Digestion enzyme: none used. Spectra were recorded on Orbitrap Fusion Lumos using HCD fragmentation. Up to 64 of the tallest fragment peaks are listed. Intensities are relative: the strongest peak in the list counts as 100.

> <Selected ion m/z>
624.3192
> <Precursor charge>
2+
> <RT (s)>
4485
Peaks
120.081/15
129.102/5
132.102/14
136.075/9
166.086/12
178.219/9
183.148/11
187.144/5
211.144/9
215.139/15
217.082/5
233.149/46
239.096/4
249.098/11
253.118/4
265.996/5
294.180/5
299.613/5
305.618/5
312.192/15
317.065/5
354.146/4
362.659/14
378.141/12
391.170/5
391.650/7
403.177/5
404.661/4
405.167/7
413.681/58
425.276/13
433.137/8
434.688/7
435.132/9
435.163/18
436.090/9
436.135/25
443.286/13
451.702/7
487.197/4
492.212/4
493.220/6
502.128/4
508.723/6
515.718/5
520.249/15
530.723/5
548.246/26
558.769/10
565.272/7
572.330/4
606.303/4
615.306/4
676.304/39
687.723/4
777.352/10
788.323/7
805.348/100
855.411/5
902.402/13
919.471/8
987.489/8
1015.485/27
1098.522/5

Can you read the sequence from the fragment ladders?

Precursor (2+) at m/z 624.3192: neutral mass 1246.624 Da.

Start at 19.018 (water plus a proton) and follow the y series from the C-terminus:
y1 132.102: +113.084 = L/I
y2 233.149: +101.047 = T
y4 443.286: +210.137 = perhaps L/I + P (order unknown)
y5 572.330: +129.044 = E
The whole peptide (MH+) lies 675.30 above the last y ion, matching an unassigned stretch

b series, N-terminal residue first, counted from a proton (1.007):
b2 249.098: +248.091 = perhaps M(+15.99) + T (order unknown)
b3 378.141: +129.043 = E
b4 435.163: +57.022 = G
b5 548.246: +113.083 = L/I
b6 676.304: +128.058 = Q
b7 805.348: +129.044 = E
b8 902.402: +97.054 = P
b9 1015.485: +113.083 = L/I
Delta (MH+ - H2O - last b): 214.14 = perhaps L/I + T (order unknown)

Partial sequence: [gap 248.091]EGLQEPLTL. Any L could be I.

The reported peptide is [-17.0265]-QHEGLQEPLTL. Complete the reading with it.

[-17.0265]-QH accounts for the 248.091 gap (calc. 248.091).
Total: 1246.619 Da calculated, 1246.624 Da from the precursor.

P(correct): 99%
Interpreted peaks: 132.102 [y1], 233.149 [y2], 443.286 [y4], 572.330 [y5], 249.098 [b2], 378.141 [b3], 435.163 [b4], 548.246 [b5], 676.304 [b6], 805.348 [b7], 403.177 [b7^2], 902.402 [b8], 451.702 [b8^2], 1015.485 [b9], 558.769 [b10^2], 215.139 [y2-18], 425.276 [y4-18], 788.323 [b7-17], 1098.522 [b10-18], 520.249 [a5], 777.352 [a7], 987.489 [a9], 615.306 [parent-18^2], 183.148 [int PL-28], 211.144 [int PL], 294.180 [int PLT-18], 312.192 [int PLT]